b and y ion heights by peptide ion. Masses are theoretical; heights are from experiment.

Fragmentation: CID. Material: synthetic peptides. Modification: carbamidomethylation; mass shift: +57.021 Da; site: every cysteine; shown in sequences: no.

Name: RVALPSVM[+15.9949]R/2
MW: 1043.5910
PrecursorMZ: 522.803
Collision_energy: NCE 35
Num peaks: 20
175.119 74 y1
220.653 1 b4 2+
256.177 5 b2
269.179 4 b5 2+
322.154 8 y2
327.214 13 b3
362.229 5 b7 2+
395.218 9 y7 2+
421.223 7 y3
435.747 6 b8 2+
440.298 100 b4
508.255 13 y4
537.351 5 b5
605.308 23 y5
624.383 29 b6
718.392 16 y6
723.451 93 b7
789.429 25 y7
870.487 67 b8
888.497 75 y8

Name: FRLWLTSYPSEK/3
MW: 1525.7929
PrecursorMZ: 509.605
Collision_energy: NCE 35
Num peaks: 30
147.113 1 y1
209.134 1 b3 2+
230.624 11 y4 2+
276.155 1 y2
302.174 2 b4 2+
304.177 1 b2
312.155 7 y5 2+
355.671 21 y6 2+
358.716 52 b5 2+
363.187 3 y3
406.195 72 y7 2+
409.240 100 b6 2+
417.261 4 b3
452.756 33 b7 2+
460.240 90 y4
462.737 6 y8 2+
534.287 34 b8 2+
582.814 1 b9 2+
603.340 8 b4
612.319 1 y10 2+
623.304 39 y5
626.330 1 b10 2+
690.851 6 b11 2+
710.336 69 y6
716.424 35 b5
811.383 39 y7
817.472 18 b6
904.504 5 b7
924.467 1 y8
1067.567 3 b8

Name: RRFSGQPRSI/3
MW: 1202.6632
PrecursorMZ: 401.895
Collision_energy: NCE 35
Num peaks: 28
132.102 2 y1
157.108 6 b2 2+
188.121 1 y3 2+
219.134 6 y2
230.643 3 b3 2+
236.648 7 y4 2+
274.159 4 b4 2+
300.677 1 y5 2+
302.669 11 b5 2+
313.210 2 b2
329.188 68 y6 2+
366.699 50 b6 2+
372.704 1 y7 2+
375.235 9 y3
415.225 8 b7 2+
446.238 1 y8 2+
460.278 1 b3
472.288 100 y4
493.276 2 b8 2+
524.288 3 y9 2+
547.310 1 b4
600.346 4 y5
604.331 9 b5
657.368 5 y6
732.390 1 b6
744.400 3 y7
829.443 1 b7
891.468 3 y8

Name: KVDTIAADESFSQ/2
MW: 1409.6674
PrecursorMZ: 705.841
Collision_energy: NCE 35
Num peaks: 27
228.171 1 b2
234.108 22 y2
343.198 5 b3
350.205 1 b7 2+
381.177 9 y3
444.245 5 b4
468.209 17 y4
472.240 4 b9 2+
515.756 1 b10 2+
557.329 91 b5
589.290 2 b11 2+
597.251 21 y5
628.366 48 b6
632.806 7 b12 2+
699.404 33 b7
712.278 6 y6
783.316 44 y7
814.430 29 b8
854.353 100 y8
943.473 38 b9
967.437 11 y9
1030.505 20 b10
1068.484 6 y10
1177.573 66 b11
1183.511 6 y11
1264.606 47 b12
1282.580 1 y12

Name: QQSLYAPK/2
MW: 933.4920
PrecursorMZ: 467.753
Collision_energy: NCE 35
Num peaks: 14
147.113 2 y1
244.166 20 y2
257.124 4 b2
315.203 100 y3
344.156 1 b3
403.724 1 y7 2+
457.241 1 b4
478.266 41 y4
591.350 7 y5
620.304 1 b5
678.382 24 y6
691.341 2 b6
788.394 1 b7
806.441 1 y7

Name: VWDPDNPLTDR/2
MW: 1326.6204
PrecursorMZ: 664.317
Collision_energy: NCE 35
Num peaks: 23
286.155 20 b2
290.146 1 y2
301.169 1 y5 2+
358.190 1 y6 2+
391.194 3 y3
401.182 38 b3
464.230 8 y8 2+
498.235 2 b4
504.278 1 y4
521.744 25 y9 2+
601.330 11 y5
613.262 4 b5
614.783 8 y10 2+
715.373 6 y6
727.305 6 b6
824.357 2 b7
830.400 3 y7
927.453 100 y8
937.441 4 b8
1038.489 1 b9
1042.480 87 y9
1153.516 3 b10
1228.559 1 y10

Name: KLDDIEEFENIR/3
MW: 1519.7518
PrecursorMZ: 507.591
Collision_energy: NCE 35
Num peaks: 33
175.119 26 y1
179.110 1 b3 2+
242.186 5 b2
266.148 7 y4 2+
288.203 22 y2
293.166 3 b5 2+
339.682 58 y5 2+
357.687 21 b6 2+
402.246 57 y3
404.203 24 y6 2+
422.208 50 b7 2+
468.725 21 y7 2+
472.240 35 b4
495.743 100 b8 2+
525.267 10 y8 2+
531.289 91 y4
560.264 37 b9 2+
582.780 8 y9 2+
585.324 46 b5
617.285 18 b10 2+
640.294 16 y10 2+
673.827 19 b11 2+
678.357 50 y5
696.836 39 y11 2+
714.367 43 b6
807.400 17 y6
843.409 52 b7
936.442 1 y7
990.478 6 b8
1049.526 1 y8
1119.520 2 b9
1164.553 1 y9
1233.563 1 b10

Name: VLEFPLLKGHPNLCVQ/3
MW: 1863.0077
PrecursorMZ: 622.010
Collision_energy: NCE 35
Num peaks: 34
213.160 4 b2
246.145 2 y2
342.202 2 b3
406.175 1 y3
434.211 1 y7 2+
489.271 2 b4
499.308 1 b9 2+
519.260 1 y4
526.769 1 y9 2+
567.837 1 b10 2+
583.311 1 y10 2+
586.324 1 b5
616.364 1 b11 2+
639.853 1 y11 2+
673.385 1 b12 2+
688.379 6 y12 2+
699.408 1 b6
729.927 3 b13 2+
730.355 3 y6
761.914 12 y13 2+
809.942 29 b14 2+
812.492 1 b7
826.435 59 y14 2+
859.477 100 b15 2+
867.414 1 y7
882.977 4 y15 2+
924.436 1 y8
940.587 1 b8
997.608 1 b9
1052.531 1 y9
1134.667 1 b10
1165.615 1 y10
1231.720 1 b11
1278.699 1 y11